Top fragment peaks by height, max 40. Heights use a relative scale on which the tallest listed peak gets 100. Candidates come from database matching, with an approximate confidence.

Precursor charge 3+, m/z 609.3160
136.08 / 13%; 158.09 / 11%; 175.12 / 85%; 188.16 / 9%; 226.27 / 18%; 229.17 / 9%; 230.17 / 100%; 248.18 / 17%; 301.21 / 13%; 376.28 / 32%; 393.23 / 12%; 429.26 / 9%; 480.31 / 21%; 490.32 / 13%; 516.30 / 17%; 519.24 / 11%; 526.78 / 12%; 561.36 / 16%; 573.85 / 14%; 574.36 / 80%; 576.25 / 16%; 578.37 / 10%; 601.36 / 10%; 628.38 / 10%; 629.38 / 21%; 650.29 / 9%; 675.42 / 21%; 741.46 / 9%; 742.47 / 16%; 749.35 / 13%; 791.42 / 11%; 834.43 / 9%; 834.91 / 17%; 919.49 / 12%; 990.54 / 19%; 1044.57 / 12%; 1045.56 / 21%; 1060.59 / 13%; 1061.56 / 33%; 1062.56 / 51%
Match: (tmt)-EC(cam)MVMRDPTTK(tmt) [fairly confident]
Mods: a TMT 6/10/11-plex tag on the N-terminus, carbamidomethylation on C2 and a TMT 6/10/11-plex tag on K11 | Molecular formula: C70[13C]8H134N18[15N]2O23S3 | Theoretical neutral mass: 1824.9302 Da | Error: -2.2 ppm | Backbone bonds with an ion: 6 of 10 | Protein match: RNA-binding protein Musashi homolog 2 (MSI2, Q96DH6) | Organism: Homo sapiens
Assignments:
intact tag	230.17
y1	376.28
b2	519.24
y3	578.37
b3	650.29
y4	675.42
b4	749.35

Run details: Sampled organism(s): Homo sapiens. Experimental condition: strain: SaOS-2; material: osteosarcoma cells; tmt mix: MST4 overexpression and empty vector control, three replicates each. For digestion, trypsin was used. Recorded with HCD fragmentation (instrument: Orbitrap Fusion).